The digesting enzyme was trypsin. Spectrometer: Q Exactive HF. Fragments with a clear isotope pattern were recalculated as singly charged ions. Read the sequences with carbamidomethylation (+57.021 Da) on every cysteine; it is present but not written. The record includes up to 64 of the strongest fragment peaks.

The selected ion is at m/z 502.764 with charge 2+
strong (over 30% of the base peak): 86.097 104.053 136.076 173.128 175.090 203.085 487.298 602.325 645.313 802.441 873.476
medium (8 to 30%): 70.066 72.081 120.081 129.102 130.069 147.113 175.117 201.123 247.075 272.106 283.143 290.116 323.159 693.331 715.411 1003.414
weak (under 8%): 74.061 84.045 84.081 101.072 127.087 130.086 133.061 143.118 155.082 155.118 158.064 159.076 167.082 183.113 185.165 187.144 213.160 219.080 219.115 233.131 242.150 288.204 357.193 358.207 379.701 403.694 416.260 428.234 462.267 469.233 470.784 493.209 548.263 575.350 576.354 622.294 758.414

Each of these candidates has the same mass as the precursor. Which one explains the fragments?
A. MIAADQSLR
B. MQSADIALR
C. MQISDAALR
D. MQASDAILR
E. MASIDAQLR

E = MASIDAQLR. Tally of matched b and y ions: 3 for A, 3 for B, 3 for C, 3 for D and 11 for E.

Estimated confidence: secure
Marked peaks: 84.045: Q-NH3 immonium, 86.097: L/I immonium, 101.072: Q immonium, 104.053: M immonium, 159.076: int(AS), 173.128: int(SI-CO), 175.090: a2, 175.117: y1, 183.113: int(SI-H2O), 201.123: int(SI), 203.085: b2, 242.150: int(QL), 272.106: b3-H2O, 288.204: y2, 290.116: b3, 358.207: y6^2, 416.260: y3, 428.234: y8-H2O^2, 487.298: y4, 602.325: y5, 715.411: y6, 802.441: y7, 873.476: y8